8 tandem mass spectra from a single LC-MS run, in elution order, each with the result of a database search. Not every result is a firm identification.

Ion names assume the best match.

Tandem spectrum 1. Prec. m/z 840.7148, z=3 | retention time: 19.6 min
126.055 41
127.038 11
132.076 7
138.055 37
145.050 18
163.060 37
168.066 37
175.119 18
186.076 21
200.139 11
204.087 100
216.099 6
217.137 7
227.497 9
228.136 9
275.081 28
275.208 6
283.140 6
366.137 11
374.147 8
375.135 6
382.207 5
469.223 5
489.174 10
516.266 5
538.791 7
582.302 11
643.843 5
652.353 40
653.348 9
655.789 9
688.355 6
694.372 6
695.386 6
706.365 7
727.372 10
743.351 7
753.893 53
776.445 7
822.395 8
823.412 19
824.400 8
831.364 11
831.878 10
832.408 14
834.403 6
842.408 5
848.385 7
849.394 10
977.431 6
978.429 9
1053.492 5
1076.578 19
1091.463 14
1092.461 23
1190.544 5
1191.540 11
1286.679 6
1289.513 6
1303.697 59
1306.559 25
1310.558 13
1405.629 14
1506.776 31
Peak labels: y2 275.208, y6 776.445, y9 1076.578, y9²⁺ 538.791, b2 228.136, b4-H2O 382.207, a2 200.139, HexNAc fragment oxonium 138.055, HexNAc-2H2O oxonium 168.066, HexNAc-H2O oxonium 186.076, HexNAc oxonium 204.087, HexHexNAc oxonium 366.137, Y0²⁺ 652.353, Y1²⁺ 753.893, Y0 1303.697, Y1 1506.776
Matches:
1. N(+1216.42)ITAQIC(+57.02)IDKK (fairly confident)
Mods: an N-glycan of composition HexNAc2Hex5 on N1 and carbamidomethylation on C7
Matched intensity: 46%
From protein: Collagen alpha-1(VI) chain (COL6A1, E1BI98)
Neutral mass: 2519.123 Da

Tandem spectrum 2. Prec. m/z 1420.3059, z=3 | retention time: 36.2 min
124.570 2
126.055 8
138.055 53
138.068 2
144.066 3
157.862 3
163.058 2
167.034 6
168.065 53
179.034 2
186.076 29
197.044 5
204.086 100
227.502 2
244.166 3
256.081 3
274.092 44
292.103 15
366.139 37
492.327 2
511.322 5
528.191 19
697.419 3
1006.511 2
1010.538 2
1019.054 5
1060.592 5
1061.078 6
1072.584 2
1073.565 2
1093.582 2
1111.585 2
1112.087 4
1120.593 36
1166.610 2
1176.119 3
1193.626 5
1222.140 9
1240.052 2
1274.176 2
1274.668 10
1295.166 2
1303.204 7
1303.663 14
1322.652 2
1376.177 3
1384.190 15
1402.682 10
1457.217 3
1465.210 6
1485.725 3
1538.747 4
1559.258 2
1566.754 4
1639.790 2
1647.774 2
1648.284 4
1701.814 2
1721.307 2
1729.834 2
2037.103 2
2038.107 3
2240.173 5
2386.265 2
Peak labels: y2 244.166, y5 511.322, y7 697.419, b4 492.327, b9-NH3 1093.582, b10-H2O 1193.626, HexNAc fragment oxonium 138.055, HexNAc fragment oxonium 144.066, HexNAc-2H2O oxonium 168.065, HexNAc-H2O oxonium 186.076, HexNAc oxonium 204.086, NeuAc-H2O oxonium 274.092, NeuAc oxonium 292.103, HexHexNAc oxonium 366.139, Hex2HexNAc oxonium 528.191, Y0²⁺ 1019.054, Y1²⁺ 1120.593, Y2²⁺ 1222.140, Y2+Fuc²⁺ 1295.166, Y4²⁺ 1384.190, Y5²⁺ 1465.210, Y0 2037.103, Y1 2240.173, Y1+Fuc 2386.265, Y0 M+1 2038.107
Matches:
1. KLHINYNN(+2221.79)LTESVGPLPK (fairly confident)
Mods: an N-glycan of composition HexNAc4Hex6Fuc1NeuAc1 on N8
Matched intensity: 76%
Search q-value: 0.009
From protein: Lumican (LUM, Q05443)
Neutral mass: 4257.896 Da

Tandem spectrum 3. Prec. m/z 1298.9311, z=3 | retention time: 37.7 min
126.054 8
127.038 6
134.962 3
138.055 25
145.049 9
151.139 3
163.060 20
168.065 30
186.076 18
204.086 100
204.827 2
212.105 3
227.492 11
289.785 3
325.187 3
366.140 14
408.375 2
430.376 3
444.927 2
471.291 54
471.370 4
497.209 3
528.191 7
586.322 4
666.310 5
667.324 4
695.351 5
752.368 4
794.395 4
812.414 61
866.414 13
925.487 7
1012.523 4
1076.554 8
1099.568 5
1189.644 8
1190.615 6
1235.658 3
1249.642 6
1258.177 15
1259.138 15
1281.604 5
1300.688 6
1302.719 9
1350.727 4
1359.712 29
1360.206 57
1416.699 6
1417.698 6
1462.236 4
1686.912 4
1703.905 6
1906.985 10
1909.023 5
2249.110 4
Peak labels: y4 471.291, y5 586.322, y7 812.414, y8 925.487, y9 1012.523, y10 1099.568, b7 695.351, b8 752.368, b9 866.414, b11 1076.554, b12 1189.644, b13 1302.719, b17 1703.905, y7-H2O 794.395, b17-NH3 1686.912, HexNAc fragment oxonium 138.055, HexNAc-2H2O oxonium 168.065, HexNAc-H2O oxonium 186.076, HexNAc oxonium 204.086, HexHexNAc oxonium 366.140, Hex2HexNAc oxonium 528.191, Y0²⁺ 1258.177, Y1²⁺ 1359.712, internal-NP 212.105, internal-NPI 325.187, internal-PEDPNI 666.310, Y1²⁺ M+1 1360.206
Matches:
1. GNVVTSHGNPILLN(+1378.48)SSIPEDPNIK picked at isotope +1 (fairly confident)
Mods: an N-glycan of composition HexNAc2Hex6 on N14
Matched intensity: 75%
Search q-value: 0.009
From protein: 5'-nucleotidase (NT5E, Q05927)
Neutral mass: 3893.771 Da (M+1 peak)

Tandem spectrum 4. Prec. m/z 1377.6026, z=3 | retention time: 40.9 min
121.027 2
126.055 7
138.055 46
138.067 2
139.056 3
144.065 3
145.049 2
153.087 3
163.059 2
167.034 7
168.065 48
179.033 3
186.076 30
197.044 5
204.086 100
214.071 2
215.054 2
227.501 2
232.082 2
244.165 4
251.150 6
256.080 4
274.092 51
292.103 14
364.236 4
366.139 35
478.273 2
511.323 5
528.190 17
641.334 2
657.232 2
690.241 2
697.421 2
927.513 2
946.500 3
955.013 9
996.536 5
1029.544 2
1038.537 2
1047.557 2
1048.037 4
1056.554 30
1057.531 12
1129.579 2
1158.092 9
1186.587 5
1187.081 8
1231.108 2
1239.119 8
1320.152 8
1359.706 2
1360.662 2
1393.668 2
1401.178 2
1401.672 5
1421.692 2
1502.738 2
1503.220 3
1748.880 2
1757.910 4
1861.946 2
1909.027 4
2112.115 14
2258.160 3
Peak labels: y2 244.165, y5 511.323, y7 697.421, y9 927.513, b2 251.150, b3 364.236, b4 478.273, b5 641.334, HexNAc fragment oxonium 138.055, HexNAc fragment oxonium 144.065, HexNAc-2H2O oxonium 168.065, HexNAc-H2O oxonium 186.076, HexNAc oxonium 204.086, NeuAc-H2O oxonium 274.092, NeuAc oxonium 292.103, HexHexNAc oxonium 366.139, Hex2HexNAc oxonium 528.190, HexHexNAcNeuAc oxonium 657.232, Y0²⁺ 955.013, Y1²⁺ 1056.554, Y1+Fuc²⁺ 1129.579, Y2²⁺ 1158.092, Y2+Fuc²⁺ 1231.108, Y3²⁺ 1239.119, Y4²⁺ 1320.152, Y5²⁺ 1401.178, Y0 1909.027, Y1 2112.115, Y1+Fuc 2258.160, Y5²⁺ M+1 1401.672
Matches:
1. LHINYNN(+2221.79)LTESVGPLPK (fairly confident)
Mods: an N-glycan of composition HexNAc4Hex6Fuc1NeuAc1 on N7
Matched intensity: 80%
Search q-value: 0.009
From protein: Lumican (LUM, Q05443)
Neutral mass: 4129.786 Da

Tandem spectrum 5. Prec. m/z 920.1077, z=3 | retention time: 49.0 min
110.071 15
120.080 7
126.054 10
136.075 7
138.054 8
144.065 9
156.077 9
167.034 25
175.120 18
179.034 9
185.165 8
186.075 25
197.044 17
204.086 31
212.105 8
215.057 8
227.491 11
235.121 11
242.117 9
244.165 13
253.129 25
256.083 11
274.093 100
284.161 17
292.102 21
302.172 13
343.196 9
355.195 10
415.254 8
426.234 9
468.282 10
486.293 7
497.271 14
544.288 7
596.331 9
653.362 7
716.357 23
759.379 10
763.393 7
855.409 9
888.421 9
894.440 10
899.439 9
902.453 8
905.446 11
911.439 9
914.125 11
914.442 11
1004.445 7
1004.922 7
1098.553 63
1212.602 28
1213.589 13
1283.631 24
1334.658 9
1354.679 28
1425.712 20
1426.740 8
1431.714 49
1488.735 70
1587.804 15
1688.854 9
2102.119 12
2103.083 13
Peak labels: no assignments
Matches: no reliable match
Neutral mass: 2757.301 Da

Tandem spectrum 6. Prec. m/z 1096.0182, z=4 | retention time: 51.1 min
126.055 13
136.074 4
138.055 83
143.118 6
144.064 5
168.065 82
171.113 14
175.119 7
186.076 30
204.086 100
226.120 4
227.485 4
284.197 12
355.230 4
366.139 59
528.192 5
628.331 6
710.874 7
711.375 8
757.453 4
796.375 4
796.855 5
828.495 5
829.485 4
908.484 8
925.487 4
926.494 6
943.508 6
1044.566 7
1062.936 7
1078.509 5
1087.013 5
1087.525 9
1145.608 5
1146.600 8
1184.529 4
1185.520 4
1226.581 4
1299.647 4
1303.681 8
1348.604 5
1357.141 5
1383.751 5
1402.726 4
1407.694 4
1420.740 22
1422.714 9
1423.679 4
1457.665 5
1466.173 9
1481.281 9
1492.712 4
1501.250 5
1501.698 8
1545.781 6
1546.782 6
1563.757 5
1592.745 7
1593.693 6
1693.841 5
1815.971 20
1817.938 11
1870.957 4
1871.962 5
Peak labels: no assignments
Matches: unassigned
Neutral mass: 4380.044 Da

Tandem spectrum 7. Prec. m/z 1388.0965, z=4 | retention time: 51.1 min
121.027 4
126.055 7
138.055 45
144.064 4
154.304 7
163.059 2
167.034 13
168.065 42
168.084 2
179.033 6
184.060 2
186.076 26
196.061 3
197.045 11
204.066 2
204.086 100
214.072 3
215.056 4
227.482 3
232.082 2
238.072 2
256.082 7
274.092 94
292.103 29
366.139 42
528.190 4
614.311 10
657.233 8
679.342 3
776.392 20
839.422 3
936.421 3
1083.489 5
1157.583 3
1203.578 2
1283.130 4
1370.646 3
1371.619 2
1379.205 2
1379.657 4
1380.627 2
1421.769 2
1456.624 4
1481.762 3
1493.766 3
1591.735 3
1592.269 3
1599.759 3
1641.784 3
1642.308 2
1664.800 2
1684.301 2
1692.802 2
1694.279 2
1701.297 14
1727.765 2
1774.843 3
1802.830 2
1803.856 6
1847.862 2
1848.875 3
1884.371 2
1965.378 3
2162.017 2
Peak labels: y6 679.342, y7 776.392, y8 936.421, y9 1083.489, y13 1456.624, y16 1727.765, b10-NH3²⁺ 614.311, HexNAc fragment oxonium 138.055, HexNAc fragment oxonium 144.064, HexNAc-2H2O oxonium 168.065, HexNAc-H2O oxonium 186.076, HexNAc oxonium 204.086, HexHexNAc oxonium 366.139, Hex2HexNAc oxonium 528.190, Y0²⁺ 1599.759, Y1²⁺ 1701.297, Y2²⁺ 1802.830
Matches:
1. YIQVVYLHNNNISAIGSNDFC(+57.02)PPGYNTK with an N-glycan of about 2351 Da, composition not settled (fairly confident)
Neutral mass: 5548.357 Da

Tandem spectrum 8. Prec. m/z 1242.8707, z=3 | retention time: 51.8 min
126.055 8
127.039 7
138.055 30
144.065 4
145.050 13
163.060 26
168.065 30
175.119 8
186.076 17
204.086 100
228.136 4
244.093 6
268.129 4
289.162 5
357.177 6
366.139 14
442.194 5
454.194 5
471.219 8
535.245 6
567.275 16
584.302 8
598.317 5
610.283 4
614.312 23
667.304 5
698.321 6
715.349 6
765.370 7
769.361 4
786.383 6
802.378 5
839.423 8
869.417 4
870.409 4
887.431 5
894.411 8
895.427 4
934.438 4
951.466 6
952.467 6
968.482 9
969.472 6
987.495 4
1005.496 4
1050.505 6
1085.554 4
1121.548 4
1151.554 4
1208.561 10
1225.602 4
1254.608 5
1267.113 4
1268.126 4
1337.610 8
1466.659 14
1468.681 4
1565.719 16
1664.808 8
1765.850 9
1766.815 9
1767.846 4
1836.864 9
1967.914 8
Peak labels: no assignments
Matches: unassigned
Neutral mass: 3725.590 Da

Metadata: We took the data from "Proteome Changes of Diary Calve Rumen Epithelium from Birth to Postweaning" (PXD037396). The origin of the sample is Bos taurus. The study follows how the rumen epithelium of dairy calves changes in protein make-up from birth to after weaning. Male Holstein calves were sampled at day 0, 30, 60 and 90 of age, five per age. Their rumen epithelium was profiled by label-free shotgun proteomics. Experimental condition: strain: Holstein; material: rumen epithelium. The digesting enzyme was trypsin. Spectra were acquired by HCD fragmentation; the instrument was Q Exactive HF.